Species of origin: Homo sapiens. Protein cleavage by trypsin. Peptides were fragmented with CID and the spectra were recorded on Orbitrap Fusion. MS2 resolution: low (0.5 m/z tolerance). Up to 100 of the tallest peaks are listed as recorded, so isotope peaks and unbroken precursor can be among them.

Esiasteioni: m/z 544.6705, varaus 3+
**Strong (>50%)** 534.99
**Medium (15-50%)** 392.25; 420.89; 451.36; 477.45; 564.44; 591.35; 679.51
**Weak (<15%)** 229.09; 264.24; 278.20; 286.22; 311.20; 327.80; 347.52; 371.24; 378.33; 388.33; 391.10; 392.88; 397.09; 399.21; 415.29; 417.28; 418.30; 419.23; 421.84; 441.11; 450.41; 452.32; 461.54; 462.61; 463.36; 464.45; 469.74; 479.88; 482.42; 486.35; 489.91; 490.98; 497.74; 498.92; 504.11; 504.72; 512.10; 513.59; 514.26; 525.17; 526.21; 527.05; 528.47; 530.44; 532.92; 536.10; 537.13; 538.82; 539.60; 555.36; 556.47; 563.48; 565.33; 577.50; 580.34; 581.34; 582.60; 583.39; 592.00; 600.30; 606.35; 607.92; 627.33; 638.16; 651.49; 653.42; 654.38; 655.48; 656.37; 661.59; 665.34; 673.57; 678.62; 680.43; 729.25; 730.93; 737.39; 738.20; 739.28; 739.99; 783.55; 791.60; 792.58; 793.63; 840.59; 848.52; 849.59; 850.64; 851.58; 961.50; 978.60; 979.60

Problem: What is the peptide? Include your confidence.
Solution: [TMTpro]-IFLGGFELK[TMTpro] (confident, 99%)

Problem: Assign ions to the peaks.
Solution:
418.30  b1+
419.23  b1+ isotope
420.89  y4++
451.36  y1+
452.32  y1+ isotope
534.99  b7++
538.82  p-H2O+++
564.44  y2+
591.35  b8++
678.62  b3+
792.58  b5+
793.63  b5+ isotope

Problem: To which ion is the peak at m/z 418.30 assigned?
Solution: m/z 418.30: b1+, the first residue (I), charge 1+.

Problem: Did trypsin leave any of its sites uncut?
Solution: It has none.

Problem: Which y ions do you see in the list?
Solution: y1, y2 and y4.